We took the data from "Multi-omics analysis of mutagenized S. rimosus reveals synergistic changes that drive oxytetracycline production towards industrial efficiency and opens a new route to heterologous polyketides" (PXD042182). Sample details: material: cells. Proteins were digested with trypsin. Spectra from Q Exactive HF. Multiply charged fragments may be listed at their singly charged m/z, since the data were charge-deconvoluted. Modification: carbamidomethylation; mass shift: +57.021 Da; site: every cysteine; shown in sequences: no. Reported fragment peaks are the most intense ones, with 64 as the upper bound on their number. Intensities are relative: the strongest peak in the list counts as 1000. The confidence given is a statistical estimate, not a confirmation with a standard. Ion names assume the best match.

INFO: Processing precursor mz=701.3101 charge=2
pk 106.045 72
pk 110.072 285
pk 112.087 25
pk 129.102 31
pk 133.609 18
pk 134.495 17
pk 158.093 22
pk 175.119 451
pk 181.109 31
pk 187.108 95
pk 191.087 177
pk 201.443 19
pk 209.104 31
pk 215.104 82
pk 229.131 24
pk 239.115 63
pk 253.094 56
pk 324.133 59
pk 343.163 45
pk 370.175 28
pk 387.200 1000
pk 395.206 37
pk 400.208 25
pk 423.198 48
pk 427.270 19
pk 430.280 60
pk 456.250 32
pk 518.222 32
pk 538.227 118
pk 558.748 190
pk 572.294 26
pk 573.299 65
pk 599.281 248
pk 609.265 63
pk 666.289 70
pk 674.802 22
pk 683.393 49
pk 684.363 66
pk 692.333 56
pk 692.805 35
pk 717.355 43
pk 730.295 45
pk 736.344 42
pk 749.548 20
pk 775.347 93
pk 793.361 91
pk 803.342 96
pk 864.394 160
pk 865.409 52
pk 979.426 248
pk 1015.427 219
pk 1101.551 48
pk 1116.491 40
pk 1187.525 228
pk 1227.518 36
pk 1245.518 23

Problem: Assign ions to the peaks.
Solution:
- y1+ +R, 175.119
- y3+ +PD, 387.200
- y5+ +PD, 599.281
- y6+ +H, 736.344
- y7+ +G, 793.361
- y8+ +A, 864.394
- y9+ +D, 979.426
- y10+ +H, 1116.491
- y10++, 558.748
- y11+ +A, 1187.525
- b2+ +DV, 215.104
- b4+ +AH, 423.198
- b5+ +D, 538.227
- b6+ +A, 609.265
- b7+ +G, 666.289
- b8+ +H, 803.342
- b10+ +PD, 1015.427
- b12+ +PD, 1227.518
- y1-NH3+, 158.093
- y3-NH3+, 370.175
- y7-H2O+, 775.347
- a2+, 187.108
- a4+, 395.206
- precursor-NH3++, 692.805
- internal AH-CO, 181.109
- internal AH, 209.104
- internal HD, 253.094
- internal AHD, 324.133
- H immonium, 110.072
- R-NH3 immonium, 112.087

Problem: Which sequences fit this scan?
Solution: {"DVAHDAGHPDPDR": "very strong, 99%"}

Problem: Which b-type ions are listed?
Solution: b2, b4, b5, b6, b7, b8, b10 and b12.

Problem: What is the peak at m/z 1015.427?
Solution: The signal at m/z 1015.427 corresponds to b10+, namely the first 10 residues (DVAHDAGHPD), charge 1+.

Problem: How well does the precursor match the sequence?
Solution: Using the theoretical m/z of 701.3107, one obtains an error of -0.9 ppm.

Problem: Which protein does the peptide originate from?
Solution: Transcriptional regulator, TetR family (SRIMR7_00600, A0ABY3YSD0), residues 138 to 150.